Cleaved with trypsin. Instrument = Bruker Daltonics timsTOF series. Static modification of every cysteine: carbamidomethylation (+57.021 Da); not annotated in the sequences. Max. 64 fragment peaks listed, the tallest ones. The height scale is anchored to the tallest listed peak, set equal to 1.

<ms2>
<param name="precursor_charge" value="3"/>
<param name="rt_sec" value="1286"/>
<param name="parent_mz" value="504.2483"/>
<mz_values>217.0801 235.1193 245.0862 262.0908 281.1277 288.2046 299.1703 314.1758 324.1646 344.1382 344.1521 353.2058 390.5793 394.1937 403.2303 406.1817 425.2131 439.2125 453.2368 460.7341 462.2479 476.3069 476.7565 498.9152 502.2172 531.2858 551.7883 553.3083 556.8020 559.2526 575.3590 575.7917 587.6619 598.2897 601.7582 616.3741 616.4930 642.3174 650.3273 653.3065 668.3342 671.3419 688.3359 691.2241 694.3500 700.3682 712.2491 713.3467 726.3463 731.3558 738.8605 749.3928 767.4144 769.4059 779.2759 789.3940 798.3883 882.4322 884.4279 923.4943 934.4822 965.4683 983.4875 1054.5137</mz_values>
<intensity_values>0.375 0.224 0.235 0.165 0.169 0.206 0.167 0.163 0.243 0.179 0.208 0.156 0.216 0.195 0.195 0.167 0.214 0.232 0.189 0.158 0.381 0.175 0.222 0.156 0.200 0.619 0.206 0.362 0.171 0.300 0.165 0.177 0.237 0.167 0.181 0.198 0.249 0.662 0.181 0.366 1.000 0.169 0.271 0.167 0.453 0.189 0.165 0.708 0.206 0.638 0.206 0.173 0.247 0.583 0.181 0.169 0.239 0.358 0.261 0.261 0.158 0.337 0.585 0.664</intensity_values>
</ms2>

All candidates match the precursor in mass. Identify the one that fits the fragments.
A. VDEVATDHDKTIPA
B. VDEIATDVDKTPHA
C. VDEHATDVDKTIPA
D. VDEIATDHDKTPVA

Final answer: B, VDEIATDVDKTPHA.

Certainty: near certain
Assignments: y3 324.1646 | y4 425.2131 | b4-H2O 439.2125 | y5 553.3083 | y11-NH3^2 575.7917 | y6-H2O 650.3273 | y6 668.3342 | y7-H2O 749.3928 | y7 767.4144 | y8 882.4322 | y9-H2O 965.4683 | y9 983.4875 | y10 1054.5137